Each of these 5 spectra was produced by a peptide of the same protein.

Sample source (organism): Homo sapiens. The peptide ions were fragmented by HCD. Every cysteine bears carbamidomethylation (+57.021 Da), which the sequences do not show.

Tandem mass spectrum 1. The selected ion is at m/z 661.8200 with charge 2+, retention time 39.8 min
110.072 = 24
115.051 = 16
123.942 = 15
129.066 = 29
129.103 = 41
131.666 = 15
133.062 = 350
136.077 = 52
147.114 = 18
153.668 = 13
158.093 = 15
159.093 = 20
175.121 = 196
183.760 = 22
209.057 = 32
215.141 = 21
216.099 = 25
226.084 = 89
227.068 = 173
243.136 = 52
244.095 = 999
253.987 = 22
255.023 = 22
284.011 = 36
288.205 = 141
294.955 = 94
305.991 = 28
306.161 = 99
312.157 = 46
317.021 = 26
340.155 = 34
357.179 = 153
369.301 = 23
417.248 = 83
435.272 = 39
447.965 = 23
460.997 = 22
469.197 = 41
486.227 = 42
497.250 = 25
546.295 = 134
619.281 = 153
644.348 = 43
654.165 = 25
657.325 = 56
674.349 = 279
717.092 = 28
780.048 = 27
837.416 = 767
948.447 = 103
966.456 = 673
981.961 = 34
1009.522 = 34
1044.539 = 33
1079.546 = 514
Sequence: DQLEYQEELR, 99%
Ions assigned: imm. Y at 136.077, y1-NH3 at 158.093, y1 at 175.121, int(LE-CO) at 215.141, a2 at 216.099, b2-H2O at 226.084, b2-NH3 at 227.068, int(LE) at 243.136, b2 at 244.095, y2 at 288.205, b3-NH3 at 340.155, b3 at 357.179, y3 at 417.248, b4-NH3 at 469.197, b4 at 486.227, y4 at 546.295, y5-NH3 at 657.325, y5 at 674.349, y6 at 837.416, y7-H2O at 948.447, y7 at 966.456, y8 at 1079.546

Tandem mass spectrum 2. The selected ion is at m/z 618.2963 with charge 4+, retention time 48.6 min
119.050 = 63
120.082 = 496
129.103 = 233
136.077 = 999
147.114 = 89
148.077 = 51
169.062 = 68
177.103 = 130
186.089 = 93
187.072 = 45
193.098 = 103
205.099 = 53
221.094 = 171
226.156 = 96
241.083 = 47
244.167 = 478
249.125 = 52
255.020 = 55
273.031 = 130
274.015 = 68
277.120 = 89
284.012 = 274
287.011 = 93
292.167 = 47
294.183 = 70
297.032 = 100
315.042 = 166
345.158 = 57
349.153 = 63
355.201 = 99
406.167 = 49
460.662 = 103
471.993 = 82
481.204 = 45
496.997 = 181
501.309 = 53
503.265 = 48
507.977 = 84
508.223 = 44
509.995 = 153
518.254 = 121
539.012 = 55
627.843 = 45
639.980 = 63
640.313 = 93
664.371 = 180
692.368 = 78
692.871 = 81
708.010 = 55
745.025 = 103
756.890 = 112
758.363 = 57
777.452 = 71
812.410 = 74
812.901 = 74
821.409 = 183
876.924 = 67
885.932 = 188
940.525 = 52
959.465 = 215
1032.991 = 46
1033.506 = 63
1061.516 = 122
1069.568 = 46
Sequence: YGQGFFEEEEGKEYIYKEPK, 99%
Ions assigned: imm. F at 120.082, y1-H2O at 129.103, imm. Y at 136.077, y1 at 147.114, int(EG-H2O) at 169.062, int(GF-CO) at 177.103, int(GQ) at 186.089, int(EG) at 187.072, a2 at 193.098, int(GF) at 205.099, b2 at 221.094, y2-H2O at 226.156, y2 at 244.167, int(FE-CO) at 249.125, int(FE) at 277.120, int(YK) at 292.167, b3 at 349.153, y3-H2O at 355.201, int(FEE) at 406.167, y4 at 501.309, y10(2+) at 627.843, y15(3+) at 639.980, y15(3+) isotope at 640.313, y5 at 664.371, y11(2+) at 692.368, y11(2+) isotope at 692.871, y17(3+) at 708.010, y12(2+) at 756.890, y6 at 777.452, y13-H2O(2+) at 812.410, y13-NH3(2+) at 812.901, y13(2+) at 821.409, y14-H2O(2+) at 876.924, y14(2+) at 885.932, y7 at 940.525, y15(2+) at 959.465, y16(2+) at 1032.991, y17(2+) at 1061.516, y8 at 1069.568

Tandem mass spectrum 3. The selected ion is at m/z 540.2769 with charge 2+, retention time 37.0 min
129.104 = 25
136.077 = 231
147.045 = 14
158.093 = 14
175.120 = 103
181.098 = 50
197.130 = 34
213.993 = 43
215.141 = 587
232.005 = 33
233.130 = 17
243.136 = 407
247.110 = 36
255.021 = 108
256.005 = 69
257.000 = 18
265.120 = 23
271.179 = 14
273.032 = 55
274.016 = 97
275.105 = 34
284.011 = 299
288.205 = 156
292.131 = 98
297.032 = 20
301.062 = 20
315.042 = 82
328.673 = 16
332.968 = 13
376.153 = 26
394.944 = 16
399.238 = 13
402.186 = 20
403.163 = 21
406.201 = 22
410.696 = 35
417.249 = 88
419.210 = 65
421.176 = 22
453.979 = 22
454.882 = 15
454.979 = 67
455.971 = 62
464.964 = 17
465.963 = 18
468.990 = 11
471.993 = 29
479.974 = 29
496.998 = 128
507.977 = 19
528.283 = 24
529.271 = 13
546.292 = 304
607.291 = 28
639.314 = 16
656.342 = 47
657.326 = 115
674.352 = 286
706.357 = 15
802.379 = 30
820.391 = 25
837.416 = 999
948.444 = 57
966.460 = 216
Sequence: LEYQEELR, 99%
Ions assigned: imm. Y at 136.077, y1-NH3 at 158.093, y1 at 175.120, a2 at 215.141, b2 at 243.136, y2-NH3 at 271.179, y2 at 288.205, int(YQ) at 292.131, y5-H2O(2+) at 328.673, y3-H2O at 399.238, int(EYQ-H2O) at 403.163, b3 at 406.201, y6-NH3(2+) at 410.696, y3 at 417.249, y6(2+) at 419.210, int(EYQ) at 421.176, y4-H2O at 528.283, y4 at 546.292, y5-H2O at 656.342, y5-NH3 at 657.326, y5 at 674.352, y6-NH3 at 820.391, y6 at 837.416, y7-H2O at 948.444, y7 at 966.460

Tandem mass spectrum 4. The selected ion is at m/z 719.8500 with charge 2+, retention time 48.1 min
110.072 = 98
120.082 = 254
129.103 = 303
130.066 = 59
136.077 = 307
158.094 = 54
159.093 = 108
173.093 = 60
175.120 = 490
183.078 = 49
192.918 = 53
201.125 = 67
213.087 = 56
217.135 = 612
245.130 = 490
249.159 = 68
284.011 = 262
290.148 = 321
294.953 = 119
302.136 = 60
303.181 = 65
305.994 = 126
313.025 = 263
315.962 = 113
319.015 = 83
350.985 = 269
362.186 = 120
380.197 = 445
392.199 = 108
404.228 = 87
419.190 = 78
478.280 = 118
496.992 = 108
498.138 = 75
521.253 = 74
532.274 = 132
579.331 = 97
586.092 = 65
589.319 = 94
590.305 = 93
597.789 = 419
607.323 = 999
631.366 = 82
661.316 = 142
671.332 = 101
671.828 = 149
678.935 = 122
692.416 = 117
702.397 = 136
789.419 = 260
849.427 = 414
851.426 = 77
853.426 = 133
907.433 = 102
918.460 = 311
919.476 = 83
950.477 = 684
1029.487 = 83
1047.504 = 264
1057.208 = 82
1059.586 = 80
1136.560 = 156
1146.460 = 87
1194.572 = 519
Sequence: PFFEEKEIEDR, 99%
Ions assigned: imm. F at 120.082, y1-NH3 at 158.094, y1 at 175.120, a2 at 217.135, b2 at 245.130, y2 at 290.148, b3 at 392.199, y3 at 419.190, y4 at 532.274, y9(2+) at 597.789, y5 at 661.316, y10(2+) at 671.332, y10(2+) isotope at 671.828, y6 at 789.419, b7 at 907.433, y7 at 918.460, y8-H2O at 1029.487, y8 at 1047.504, y9 at 1194.572

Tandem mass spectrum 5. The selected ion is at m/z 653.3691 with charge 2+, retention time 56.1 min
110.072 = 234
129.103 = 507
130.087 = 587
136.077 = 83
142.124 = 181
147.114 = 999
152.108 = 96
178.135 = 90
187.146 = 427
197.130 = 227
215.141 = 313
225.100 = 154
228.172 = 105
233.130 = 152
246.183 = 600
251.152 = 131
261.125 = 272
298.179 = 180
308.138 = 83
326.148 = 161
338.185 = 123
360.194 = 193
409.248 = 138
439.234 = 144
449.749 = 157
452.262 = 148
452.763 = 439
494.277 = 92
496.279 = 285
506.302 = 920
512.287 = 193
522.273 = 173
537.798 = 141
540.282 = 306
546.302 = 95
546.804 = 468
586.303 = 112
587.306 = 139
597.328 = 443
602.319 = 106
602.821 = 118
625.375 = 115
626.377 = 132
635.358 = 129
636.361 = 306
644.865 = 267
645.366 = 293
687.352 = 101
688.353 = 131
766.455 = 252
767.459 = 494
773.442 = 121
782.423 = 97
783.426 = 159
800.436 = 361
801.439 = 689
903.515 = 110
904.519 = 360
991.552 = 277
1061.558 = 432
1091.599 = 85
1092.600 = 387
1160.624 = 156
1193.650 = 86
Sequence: LTTSHLFPYVK, 99%
Ions assigned: imm. H at 110.072, y1-H2O at 129.103, y1-NH3 at 130.087, imm. Y at 136.077, y1 at 147.114, a2 at 187.146, b2-H2O at 197.130, b2 at 215.141, int(SH) at 225.100, y2-H2O at 228.172, int(PY-CO) at 233.130, y2 at 246.183, int(HL) at 251.152, int(PY) at 261.125, b3-H2O at 298.179, int(TSH-H2O) at 308.138, int(TSH) at 326.148, int(SHL) at 338.185, int(PYV) at 360.194, y3 at 409.248, int(TSHL) at 439.234, y7(2+) at 452.262, y4 at 506.302, a5 at 512.287, b5-H2O at 522.273, b5 at 540.282, y9(2+) at 546.302, b6-H2O at 635.358, y6 at 766.455, b7-H2O at 782.423, b7 at 800.436, y7 at 903.515, y9 at 1091.599

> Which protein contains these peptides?
Dedicator of cytokinesis protein 10 (DOCK10, Q96BY6).